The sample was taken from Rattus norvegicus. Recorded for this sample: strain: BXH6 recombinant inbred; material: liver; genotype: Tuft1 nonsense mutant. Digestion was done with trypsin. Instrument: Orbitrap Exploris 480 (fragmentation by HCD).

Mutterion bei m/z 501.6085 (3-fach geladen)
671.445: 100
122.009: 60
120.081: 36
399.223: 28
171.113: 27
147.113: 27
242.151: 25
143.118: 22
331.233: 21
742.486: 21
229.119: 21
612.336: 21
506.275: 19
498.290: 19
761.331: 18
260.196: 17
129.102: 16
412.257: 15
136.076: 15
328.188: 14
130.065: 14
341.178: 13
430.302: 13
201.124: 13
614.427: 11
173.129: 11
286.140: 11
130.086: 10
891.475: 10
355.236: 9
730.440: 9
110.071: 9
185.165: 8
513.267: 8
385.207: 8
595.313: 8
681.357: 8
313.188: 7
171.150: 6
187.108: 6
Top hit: IDVAVNC[+45.9877]AGIAVAIK
Estimated probability: 99%
Could also be: none
Modified residues: methylthio (MMTS) blocking on C7
Molecular formula: C65H115N17O19S2
Precursor mass error: +2.7 ppm
Share of listed intensity explained: 68%
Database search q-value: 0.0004
Neutral mass: 1501.804 Da
Order not shown by the fragments: I1-D2, I10-A11
Matched peaks:
y1	147.11
y2	260.20
y3	331.23
y4	430.30
y6	614.43
y7	671.45
y8	742.49
y9	891.48
b2	229.12
b3	328.19
b4	399.22
b5	498.29
b6	612.34
b7	761.33
y1-H2O	129.10
y1-NH3	130.09
b6-NH3	595.31
a2	201.12
internal VA-CO	143.12
internal VA	171.11
internal AGI	242.15
internal DVA	286.14
internal AGIA	313.19
internal IAVA	355.24
internal DVAV	385.21